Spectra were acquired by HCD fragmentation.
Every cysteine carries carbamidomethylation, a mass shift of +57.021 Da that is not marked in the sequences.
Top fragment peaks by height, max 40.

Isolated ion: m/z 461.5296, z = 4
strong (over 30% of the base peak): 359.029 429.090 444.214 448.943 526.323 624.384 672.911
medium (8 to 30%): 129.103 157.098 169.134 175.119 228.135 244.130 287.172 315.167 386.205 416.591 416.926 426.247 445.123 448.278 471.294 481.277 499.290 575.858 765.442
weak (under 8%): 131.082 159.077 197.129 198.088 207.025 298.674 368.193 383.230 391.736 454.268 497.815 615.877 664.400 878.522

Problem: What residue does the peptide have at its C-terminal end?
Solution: Residue: arginine (R).

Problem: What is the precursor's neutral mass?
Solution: Neutral mass: 1842.089 Da; formula: (m/z − 1.00728) × 4.

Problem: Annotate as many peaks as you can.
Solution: 129.103 int(GV-CO) | 131.082 a2 | 157.098 int(GV) | 159.077 b2 | 169.134 int(PV-CO) | 175.119 y1 | 197.129 int(PV) | 198.088 b3-H2O | 228.135 int(GVA) | 244.130 int(SGV) | 287.172 a4 | 315.167 b4 | 368.193 b5-H2O | 386.205 b5 | 391.736 y7++ | 416.591 y12+++ | 416.926 y12+++ M+1 | 426.247 y4 | 448.278 y8++ | 448.943 y13+++ | 471.294 a6 | 481.277 b6-H2O | 497.815 y9++ | 499.290 b6 | 526.323 y10++ | 575.858 y11++ | 615.877 y12-NH3++ | 624.384 y12++ | 664.400 y13-NH3++ | 672.911 y13++ | 765.442 y7-NH3 | 878.522 y8-NH3

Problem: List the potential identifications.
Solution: ASGVALPPVGVLSLRPPGR
Estimated probability: 0.99

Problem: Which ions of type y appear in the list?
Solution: y1, y4, y7, y8, y9, y10, y11, y12 and y13.

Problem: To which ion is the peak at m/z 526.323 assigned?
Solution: Ion y10++ is the peak at m/z 526.323: the last 10 residues (GVLSLRPPGR), charge 2+.